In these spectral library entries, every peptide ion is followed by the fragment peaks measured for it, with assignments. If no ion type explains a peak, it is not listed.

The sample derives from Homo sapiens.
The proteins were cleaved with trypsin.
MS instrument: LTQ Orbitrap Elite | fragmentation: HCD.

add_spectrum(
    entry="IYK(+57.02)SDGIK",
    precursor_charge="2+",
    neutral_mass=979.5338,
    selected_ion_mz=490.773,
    ms2=[(129.102, 78, "y1-H2O"), (130.087, 33, "y1-NH3"), (136.076, 93, "immonium Y"), (147.113, 73, "y1"), (249.161, 64, "a2"), (277.155, 11, "b2"), (317.217, 28, "y3"), (349.188, 12, "YK(+57.02) internal"), (352.701, 19, "y6^2"), (434.234, 90, "y7^2"), (519.279, 59, "y5"), (664.326, 14, "b5"), (687.374, 10, "y6-NH3"), (693.359, 11, "a6"), (704.397, 100, "y6"), (721.350, 33, "b6"), (867.454, 92, "y7")]
)
Confidence: fairly high, 90%

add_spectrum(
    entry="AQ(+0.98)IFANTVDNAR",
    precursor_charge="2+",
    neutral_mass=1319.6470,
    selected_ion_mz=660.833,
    ms2=[(120.081, 19, "immonium F"), (173.093, 21, "a2"), (175.119, 17, "y1"), (191.118, 5, "FA-CO internal"), (201.087, 82, "b2"), (219.113, 10, "FA internal"), (233.165, 22, "IF-CO internal"), (246.156, 6, "y2"), (261.161, 12, "IF internal"), (286.176, 6, "a3"), (287.138, 4, "ANT internal"), (314.172, 39, "b3"), (333.159, 6, "FAN internal"), (360.200, 22, "y3"), (433.248, 5, "a4"), (461.245, 6, "b4"), (475.222, 17, "y4"), (495.739, 7, "y9-NH3^2"), (574.298, 26, "y5"), (651.830, 4, "parent-H2O^2"), (675.340, 32, "y6"), (771.374, 4, "y7-H2O"), (772.363, 14, "y7-NH3"), (789.386, 66, "y7"), (842.412, 7, "y8-H2O"), (843.401, 15, "y8-NH3"), (860.422, 100, "y8"), (990.469, 16, "y9-NH3"), (1007.492, 96, "y9"), (1120.581, 20, "y10")]
)
Confidence: high, 99%